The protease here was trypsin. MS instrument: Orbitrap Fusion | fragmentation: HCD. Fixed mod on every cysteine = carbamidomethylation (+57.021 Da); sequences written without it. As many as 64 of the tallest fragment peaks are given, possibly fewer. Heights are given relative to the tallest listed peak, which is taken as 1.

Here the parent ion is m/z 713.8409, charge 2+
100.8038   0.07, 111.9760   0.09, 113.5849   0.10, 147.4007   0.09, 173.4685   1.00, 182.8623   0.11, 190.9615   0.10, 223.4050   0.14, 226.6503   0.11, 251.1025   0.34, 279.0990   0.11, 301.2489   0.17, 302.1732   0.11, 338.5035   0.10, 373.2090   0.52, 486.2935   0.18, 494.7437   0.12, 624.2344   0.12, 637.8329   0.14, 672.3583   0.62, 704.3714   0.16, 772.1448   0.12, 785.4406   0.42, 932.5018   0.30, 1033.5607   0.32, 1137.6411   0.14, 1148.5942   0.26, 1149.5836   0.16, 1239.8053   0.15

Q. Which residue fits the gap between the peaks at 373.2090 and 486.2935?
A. The gap is 113.0845, which matches leucine or isoleucine (L/I), residue mass 113.0841.

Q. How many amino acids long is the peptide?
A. A total of 12 residues.

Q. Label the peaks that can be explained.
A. y3 +PEK 373.21; y4 +L 486.29; y6 +GE 672.36; y7 +L 785.44; y8 +F 932.50; y9 +T 1033.56; y10 +D 1148.59; b2 +DY 279.10; b5-H2O 624.23; a2 251.10

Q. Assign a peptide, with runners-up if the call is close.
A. DYDTFLGELPEK [99%]

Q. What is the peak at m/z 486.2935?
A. It is y4 at m/z 486.2935: the last 4 residues (LPEK), charge 1+.

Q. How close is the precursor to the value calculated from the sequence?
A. By calculation the m/z is 713.8405, which means an error of +0.6 ppm.